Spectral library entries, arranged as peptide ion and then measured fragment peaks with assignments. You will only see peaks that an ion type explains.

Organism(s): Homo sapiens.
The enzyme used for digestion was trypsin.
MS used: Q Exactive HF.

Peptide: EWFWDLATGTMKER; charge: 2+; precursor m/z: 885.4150
159.092/36% immonium W
175.119/46% y_1
288.134/31% a_2
298.118/33% b_2-H2O
316.129/48% b_2
445.186/16% b_3-H2O
449.181/32% internal FWD
463.195/16% b_3
654.318/33% y_11++
721.377/51% y_6
727.861/27% y_12++
822.412/74% y_7
875.440/11% y_8-H2O
876.419/37% p-H2O++
893.448/87% y_8
1006.534/62% y_9
1121.559/100% y_10
1307.634/96% y_11
1454.706/50% y_12
Chance of being right: 90%